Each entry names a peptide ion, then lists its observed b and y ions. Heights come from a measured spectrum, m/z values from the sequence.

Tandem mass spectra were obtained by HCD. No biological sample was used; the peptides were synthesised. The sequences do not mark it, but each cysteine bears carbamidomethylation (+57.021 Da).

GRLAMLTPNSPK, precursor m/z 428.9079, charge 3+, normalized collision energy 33
147.113 ... 120 = y1; 214.130 ... 40 = b2; 244.166 ... 310 = y2; 265.149 ... 10 = b5^2; 271.650 ... 260 = y5^2; 321.691 ... 10 = b6^2; 322.174 ... 30 = y6^2; 327.214 ... 50 = b3;
331.198 ... 240 = y3; 372.215 ... 70 = b7^2; 398.251 ... 310 = b4; 445.241 ... 140 = y4; 529.292 ... 709 = b5; 542.293 ... 999 = y5; 642.376 ... 460 = b6; 643.341 ... 230 = y6;
743.423 ... 50 = b7; 756.425 ... 40 = y7

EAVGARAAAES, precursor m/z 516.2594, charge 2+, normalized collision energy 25
106.050 ... 420 = y1; 201.087 ... 829 = b2; 235.092 ... 210 = y2; 300.155 ... 170 = b3; 306.130 ... 120 = y3; 357.177 ... 20 = b4; 363.698 ... 170 = b8^2; 366.685 ... 20 = y8^2;
377.167 ... 20 = y4; 399.217 ... 60 = b9^2; 416.220 ... 240 = y9^2; 428.214 ... 50 = b5; 448.204 ... 30 = y5; 451.738 ... 20 = y10^2; 463.738 ... 230 = b10^2; 584.315 ... 40 = b6;
604.305 ... 140 = y6; 655.352 ... 30 = b7; 675.342 ... 120 = y7; 726.389 ... 300 = b8; 732.363 ... 999 = y8; 797.426 ... 330 = b9; 831.432 ... 460 = y9; 902.469 ... 40 = y10;
926.469 ... 210 = b10

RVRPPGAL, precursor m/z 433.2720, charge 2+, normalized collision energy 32
132.102 ... 774 = y1; 203.139 ... 352 = y2; 256.177 ... 98 = b2; 332.206 ... 141 = b6^2; 357.213 ... 253 = y4; 367.725 ... 253 = b7^2; 412.278 ... 267 = b3; 454.266 ... 999 = y5;
610.367 ... 394 = y6; 709.436 ... 563 = y7

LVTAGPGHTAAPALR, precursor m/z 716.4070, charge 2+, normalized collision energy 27
175.119 ... 70 = y1; 213.160 ... 120 = b2; 314.207 ... 80 = b3; 385.245 ... 20 = b4; 418.741 ... 40 = y8^2; 442.266 ... 70 = b5; 456.293 ... 190 = y4; 495.778 ... 360 = y10^2;
524.288 ... 440 = y11^2; 527.330 ... 100 = y5; 559.807 ... 360 = y12^2; 596.340 ... 20 = b7; 598.367 ... 120 = y6; 610.331 ... 999 = y13^2; 659.865 ... 120 = y14^2; 699.415 ... 210 = y7;
733.399 ... 90 = b8; 834.447 ... 40 = b9; 836.474 ... 110 = y8; 893.495 ... 30 = y9; 905.484 ... 60 = b10; 976.521 ... 130 = b11; 990.548 ... 350 = y10; 1047.569 ... 290 = y11;
1118.607 ... 100 = y12; 1219.654 ... 160 = y13; 1257.695 ... 50 = b14

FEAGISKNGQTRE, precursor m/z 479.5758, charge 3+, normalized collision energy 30
277.118 ... 330 = b2; 348.155 ... 30 = b3; 416.717 ... 60 = y7^2; 460.233 ... 230 = y8^2; 516.775 ... 60 = y9^2; 545.286 ... 260 = y10^2; 580.805 ... 999 = y11^2; 645.333 ... 250 = b12^2;
704.332 ... 370 = y6; 832.427 ... 50 = y7; 919.459 ... 100 = y8

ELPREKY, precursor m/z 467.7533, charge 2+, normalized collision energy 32
182.081 ... 100 = y1; 243.134 ... 60 = b2; 346.690 ... 220 = y5^2; 377.216 ... 50 = b6^2; 403.232 ... 40 = y6^2; 625.330 ... 50 = b5; 692.373 ... 999 = y5; 753.425 ... 100 = b6

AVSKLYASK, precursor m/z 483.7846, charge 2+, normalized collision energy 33
147.113 ... 519 = y1; 171.113 ... 390 = b2; 234.145 ... 450 = y2; 258.145 ... 140 = b3; 305.182 ... 200 = y3; 355.216 ... 40 = y6^2; 386.240 ... 50 = b4; 398.732 ... 290 = y7^2;
448.266 ... 160 = y8^2; 468.245 ... 310 = y4; 499.324 ... 50 = b5; 581.329 ... 420 = y5; 662.387 ... 80 = b6; 709.424 ... 180 = y6; 733.424 ... 40 = b7; 796.456 ... 999 = y7;
895.525 ... 40 = y8